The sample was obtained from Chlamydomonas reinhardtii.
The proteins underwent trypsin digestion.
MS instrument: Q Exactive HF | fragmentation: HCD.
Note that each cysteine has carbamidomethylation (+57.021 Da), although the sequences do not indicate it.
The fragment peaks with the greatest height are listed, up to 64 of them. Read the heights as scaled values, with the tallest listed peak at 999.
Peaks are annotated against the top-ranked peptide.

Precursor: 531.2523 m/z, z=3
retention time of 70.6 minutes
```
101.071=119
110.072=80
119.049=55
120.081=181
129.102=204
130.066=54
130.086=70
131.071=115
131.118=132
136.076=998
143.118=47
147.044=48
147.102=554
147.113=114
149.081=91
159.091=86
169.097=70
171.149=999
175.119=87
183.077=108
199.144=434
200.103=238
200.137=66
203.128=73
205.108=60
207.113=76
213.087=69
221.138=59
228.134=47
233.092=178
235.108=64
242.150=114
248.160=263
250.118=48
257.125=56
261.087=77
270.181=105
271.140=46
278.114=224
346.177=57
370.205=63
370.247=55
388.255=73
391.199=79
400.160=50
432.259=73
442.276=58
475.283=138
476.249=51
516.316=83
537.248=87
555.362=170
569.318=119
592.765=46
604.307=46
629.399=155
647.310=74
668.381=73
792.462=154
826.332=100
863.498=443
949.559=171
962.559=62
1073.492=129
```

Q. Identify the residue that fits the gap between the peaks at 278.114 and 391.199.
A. The separation is 113.085, consistent with leucine or isoleucine (L/I) at residue mass 113.084.

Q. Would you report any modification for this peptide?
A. No, none.

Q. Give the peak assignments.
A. 147.113 = y1; 248.160 = y2; 647.310 = y5; 1073.492 = y9; 537.248 = y9 2+; 278.114 = b2; 391.199 = b3; 129.102 = y1-H2O; 130.086 = y1-NH3; 592.765 = y10-NH3 2+; 261.087 = b2-NH3; 250.118 = a2; 400.160 = int(DHF); 101.071 = immonium Q; 110.072 = immonium H; 120.081 = immonium F; 136.076 = immonium Y

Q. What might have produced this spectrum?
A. YNLQPDVDHFDTK
Reliability: 99%

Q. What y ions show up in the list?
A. y1, y2, y5 and y9.

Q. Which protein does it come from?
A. Central pair complex 1 (CPC1, Q6J4H1), residues 38 to 50.

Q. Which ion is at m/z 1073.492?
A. The peak at m/z 1073.492 is assigned to y9, which represents the last 9 residues (PDVDHFDTK), charge 1+.

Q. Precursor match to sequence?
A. Calc. m/z 531.2511, error +2.3 ppm.